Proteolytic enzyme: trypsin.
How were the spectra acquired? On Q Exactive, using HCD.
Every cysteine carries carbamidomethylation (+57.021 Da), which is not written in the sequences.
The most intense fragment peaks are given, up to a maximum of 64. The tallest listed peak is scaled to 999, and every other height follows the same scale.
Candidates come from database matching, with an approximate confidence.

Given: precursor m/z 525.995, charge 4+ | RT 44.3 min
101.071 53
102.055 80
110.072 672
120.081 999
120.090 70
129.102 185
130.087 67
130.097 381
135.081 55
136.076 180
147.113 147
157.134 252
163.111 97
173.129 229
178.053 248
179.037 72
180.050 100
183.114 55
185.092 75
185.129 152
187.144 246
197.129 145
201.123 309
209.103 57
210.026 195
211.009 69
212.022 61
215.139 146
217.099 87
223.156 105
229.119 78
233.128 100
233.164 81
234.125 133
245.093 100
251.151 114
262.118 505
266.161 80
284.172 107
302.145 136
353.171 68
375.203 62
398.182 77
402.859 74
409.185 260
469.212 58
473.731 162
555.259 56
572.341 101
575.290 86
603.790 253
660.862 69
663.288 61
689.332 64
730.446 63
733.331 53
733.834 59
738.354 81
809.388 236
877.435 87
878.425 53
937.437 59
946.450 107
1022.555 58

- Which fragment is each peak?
  147.113 = y1 +K; 284.172 = y2 +H; 575.290 = y4 +YQ; 738.354 = y5 +Y; 809.388 = y6 +A; 946.450 = y7 +H; 473.731 = y7^2+; 555.259 = y8^2+ +Y; 603.790 = y9^2+ +P; 402.859 = y9^3+; 733.331 = y12^2+ +SGD; 262.118 = b2 +FN; 409.185 = b3 +F; 129.102 = y1-H2O; 130.087 = y1-NH3; 266.161 = y2-H2O; 245.093 = b2-NH3; 234.125 = a2; 209.103 = int HA; 375.203 = int NFL; 398.182 = int PYH; 101.071 = Imm-Q; 110.072 = Imm-H; 120.081 = Imm-F; 136.076 = Imm-Y; 733.834 = y12^2+ 13C

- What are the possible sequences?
  FNFLNSGDPYHAYYQHK 99%

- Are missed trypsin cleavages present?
  No site was missed.

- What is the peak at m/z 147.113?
  The peak at m/z 147.113 is assigned to y1, which represents the last residue (K), charge 1+.